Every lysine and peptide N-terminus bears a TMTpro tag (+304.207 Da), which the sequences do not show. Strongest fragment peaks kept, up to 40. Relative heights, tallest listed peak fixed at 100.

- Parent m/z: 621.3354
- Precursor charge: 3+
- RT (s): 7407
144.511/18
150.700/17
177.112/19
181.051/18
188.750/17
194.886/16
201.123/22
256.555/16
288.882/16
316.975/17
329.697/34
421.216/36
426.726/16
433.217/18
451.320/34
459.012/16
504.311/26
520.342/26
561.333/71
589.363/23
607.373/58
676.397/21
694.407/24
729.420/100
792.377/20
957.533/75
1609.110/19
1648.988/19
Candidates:
  AQGPAIDLSSS[+79.9663]K [very likely]
Elemental formula: C65[13C]14H135N16[15N]4O28P
Calculated monoisotopic mass: 1860.9843 Da
Matched intensity: 56%
Bonds covered: 6 of 11
Protein: Formin-like protein 2 (FMNL2, Q96PY5)
Protein positions: 669-680
Residues whose order the peaks leave open: A1-Q2, P4-A5, I6-D7, S9-S11
Peak identities: 201.123 internal-LS | 451.320 y1 | 504.311 b2 | 520.342 y2-H3PO4 | 561.333 b3 | 607.373 y3-H3PO4 | 694.407 y4-H3PO4 | 729.420 b5 | 792.377 y4 | 957.533 b7

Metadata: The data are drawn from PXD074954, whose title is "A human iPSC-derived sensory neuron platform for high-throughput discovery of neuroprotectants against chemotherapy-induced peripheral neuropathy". The specimen is from Homo sapiens. Sample details: run type: fraction series; extract: Fe-NTA phosphopeptide enrichment; fraction: 1. The protease used was trypsin. The spectra come from Orbitrap Ascend, and fragmentation was by HCD.